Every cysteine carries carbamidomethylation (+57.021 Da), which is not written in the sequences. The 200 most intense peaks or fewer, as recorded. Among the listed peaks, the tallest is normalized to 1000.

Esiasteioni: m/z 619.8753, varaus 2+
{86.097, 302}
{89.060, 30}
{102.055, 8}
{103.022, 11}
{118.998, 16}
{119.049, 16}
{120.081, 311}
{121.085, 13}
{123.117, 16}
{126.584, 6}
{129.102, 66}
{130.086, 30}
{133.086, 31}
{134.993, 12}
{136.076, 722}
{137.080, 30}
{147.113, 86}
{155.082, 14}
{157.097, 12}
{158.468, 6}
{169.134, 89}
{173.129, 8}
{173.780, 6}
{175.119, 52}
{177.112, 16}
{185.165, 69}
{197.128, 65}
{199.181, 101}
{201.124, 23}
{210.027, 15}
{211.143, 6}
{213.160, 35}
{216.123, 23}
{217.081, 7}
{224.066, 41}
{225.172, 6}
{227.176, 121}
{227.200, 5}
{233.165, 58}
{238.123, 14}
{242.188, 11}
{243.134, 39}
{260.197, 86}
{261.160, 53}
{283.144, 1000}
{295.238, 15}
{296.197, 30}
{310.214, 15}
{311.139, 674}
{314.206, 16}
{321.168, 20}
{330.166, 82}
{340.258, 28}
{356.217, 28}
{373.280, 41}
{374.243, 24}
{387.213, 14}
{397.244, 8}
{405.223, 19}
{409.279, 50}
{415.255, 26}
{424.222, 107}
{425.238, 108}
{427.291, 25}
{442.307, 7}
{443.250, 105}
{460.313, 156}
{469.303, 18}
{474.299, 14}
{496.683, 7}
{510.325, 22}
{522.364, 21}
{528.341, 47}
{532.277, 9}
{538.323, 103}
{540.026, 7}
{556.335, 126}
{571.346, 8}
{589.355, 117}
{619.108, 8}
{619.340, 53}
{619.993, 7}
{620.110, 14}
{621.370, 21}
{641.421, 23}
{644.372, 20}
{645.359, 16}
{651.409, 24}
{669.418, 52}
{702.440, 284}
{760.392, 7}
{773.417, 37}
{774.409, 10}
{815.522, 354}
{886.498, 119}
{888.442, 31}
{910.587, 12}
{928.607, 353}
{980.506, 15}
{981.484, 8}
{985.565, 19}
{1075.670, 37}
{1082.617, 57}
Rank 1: YFILLESLIK 99%
Modifications: none | Cleavages seen: 9 of 9 | Taxon: Saccharomyces cerevisiae | Order not fixed by the main ion series: none
Marked peaks:
  86.097 L/I immonium
  102.055 E immonium
  120.081 F immonium
  121.085 F immonium 13C
  129.102 y1-H2O
  130.086 y1-NH3
  136.076 Y immonium
  137.080 Y immonium 13C
  147.113 y1
  173.129 SL-CO internal
  199.181 IL-CO internal
  201.124 SL internal
  217.081 ES internal
  227.176 IL internal
  233.165 FI-CO internal
  242.188 y2-H2O
  243.134 LE internal
  260.197 y2
  261.160 FI internal
  283.144 a2
  296.197 SLI-H2O internal
  311.139 b2
  314.206 SLI internal
  330.166 LES internal
  340.258 ILL internal
  356.217 LLE internal
  373.280 y3
  374.243 FIL internal
  424.222 b3
  443.250 LLES internal
  460.313 y4
  469.303 ILLE internal
  571.346 y5-H2O
  589.355 y5
  702.440 y6
  815.522 y7
  928.607 y8
  1075.670 y9

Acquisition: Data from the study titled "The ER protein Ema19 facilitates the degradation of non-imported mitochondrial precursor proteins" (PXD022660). Organisms in this study: Chlamydomonas reinhardtii and Saccharomyces cerevisiae. The sample: material: cell lysate; medium: full medium with 2% glucose; extract: GFP-Trap co-immunoprecipitation, on-bead tryptic digest. The proteins had been digested by trypsin. The data come from Q Exactive HF. Note that fragments of known charge are reported as if singly charged.